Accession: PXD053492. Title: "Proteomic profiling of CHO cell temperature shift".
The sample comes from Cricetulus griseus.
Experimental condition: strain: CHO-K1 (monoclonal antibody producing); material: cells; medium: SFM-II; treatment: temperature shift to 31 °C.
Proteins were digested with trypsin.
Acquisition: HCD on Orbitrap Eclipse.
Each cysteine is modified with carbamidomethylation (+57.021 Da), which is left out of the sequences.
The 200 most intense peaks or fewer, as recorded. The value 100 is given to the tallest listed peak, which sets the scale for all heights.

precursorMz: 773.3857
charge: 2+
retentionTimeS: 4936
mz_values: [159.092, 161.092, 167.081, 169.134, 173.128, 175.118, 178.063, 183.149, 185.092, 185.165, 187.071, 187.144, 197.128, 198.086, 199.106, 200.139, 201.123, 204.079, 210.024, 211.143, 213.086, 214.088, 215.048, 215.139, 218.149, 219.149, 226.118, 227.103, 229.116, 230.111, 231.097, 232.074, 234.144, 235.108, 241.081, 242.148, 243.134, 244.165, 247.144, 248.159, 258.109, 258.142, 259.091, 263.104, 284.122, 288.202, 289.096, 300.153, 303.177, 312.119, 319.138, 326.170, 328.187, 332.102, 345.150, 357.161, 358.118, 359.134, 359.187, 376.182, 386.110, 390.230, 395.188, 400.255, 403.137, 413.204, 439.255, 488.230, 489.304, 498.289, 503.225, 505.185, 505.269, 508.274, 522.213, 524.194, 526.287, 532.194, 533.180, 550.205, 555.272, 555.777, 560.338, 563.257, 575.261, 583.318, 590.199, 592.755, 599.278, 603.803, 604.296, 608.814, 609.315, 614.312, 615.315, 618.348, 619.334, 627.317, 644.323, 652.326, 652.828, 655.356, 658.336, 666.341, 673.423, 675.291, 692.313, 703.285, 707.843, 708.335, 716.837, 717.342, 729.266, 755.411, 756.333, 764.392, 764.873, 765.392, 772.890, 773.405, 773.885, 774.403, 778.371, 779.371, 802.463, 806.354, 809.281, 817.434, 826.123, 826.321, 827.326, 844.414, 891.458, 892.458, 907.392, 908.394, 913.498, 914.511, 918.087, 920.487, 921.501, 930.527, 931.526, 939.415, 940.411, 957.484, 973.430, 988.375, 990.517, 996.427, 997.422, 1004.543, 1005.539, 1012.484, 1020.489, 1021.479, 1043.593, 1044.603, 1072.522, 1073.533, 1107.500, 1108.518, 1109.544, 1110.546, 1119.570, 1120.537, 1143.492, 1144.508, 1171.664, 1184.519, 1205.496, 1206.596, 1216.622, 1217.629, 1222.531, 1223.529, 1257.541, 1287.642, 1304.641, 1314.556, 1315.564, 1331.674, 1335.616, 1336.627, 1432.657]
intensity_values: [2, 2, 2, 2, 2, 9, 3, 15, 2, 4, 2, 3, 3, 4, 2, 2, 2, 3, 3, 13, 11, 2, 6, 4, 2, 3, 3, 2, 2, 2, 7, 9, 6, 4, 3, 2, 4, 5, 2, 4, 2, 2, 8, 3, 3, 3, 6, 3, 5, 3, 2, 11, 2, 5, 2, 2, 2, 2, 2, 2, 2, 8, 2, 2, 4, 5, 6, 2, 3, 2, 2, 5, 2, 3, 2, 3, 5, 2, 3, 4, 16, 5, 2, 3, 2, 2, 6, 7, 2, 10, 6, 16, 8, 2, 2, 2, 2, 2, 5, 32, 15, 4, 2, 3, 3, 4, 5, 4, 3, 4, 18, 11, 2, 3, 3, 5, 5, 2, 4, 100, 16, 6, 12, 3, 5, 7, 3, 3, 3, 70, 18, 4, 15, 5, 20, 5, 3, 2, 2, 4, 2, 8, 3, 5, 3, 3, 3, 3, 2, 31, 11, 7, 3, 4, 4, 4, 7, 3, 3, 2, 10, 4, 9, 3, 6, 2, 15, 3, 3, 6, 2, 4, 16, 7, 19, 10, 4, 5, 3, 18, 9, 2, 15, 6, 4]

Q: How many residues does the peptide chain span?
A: Residue count: 13.

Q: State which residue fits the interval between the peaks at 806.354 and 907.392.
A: The step is 101.038; threonine (T) has residue mass 101.048 and matches it.

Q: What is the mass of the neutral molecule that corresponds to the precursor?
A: From (m/z − 1.00728) × 2 we get 1544.757 Da.

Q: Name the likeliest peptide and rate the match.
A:
* IPIDSITNEMEQR (90%)

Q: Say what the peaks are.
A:
  175.118 y_1
  303.177 y_2
  563.257 y_4
  692.313 y_5
  806.354 y_6
  907.392 y_7
  1020.489 y_8
  1107.500 y_9
  1222.531 y_10
  1335.616 y_11
  1432.657 y_12
  716.837 y_12^2
  211.143 b_2
  439.255 b_4
  526.287 b_5
  1205.496 y_10-NH3
  707.843 y_12-H2O^2
  708.335 y_12-NH3^2
  508.274 b_5-H2O
  183.149 a_2
  498.289 a_5
  764.873 parent-NH3^2
  326.170 int PID
  413.204 int PIDS
  717.342 y_12^2+i
  908.394 y_7+i
  1223.529 y_10+i
  1336.627 y_11+i
Likely also present: EEAPDILCLQETK [z=2] - y_2 248.159, b_2 259.091, y_5 618.348, y_6 778.371, y_7 891.458, y_8 1004.543, y_9 1119.570, y_10 1216.622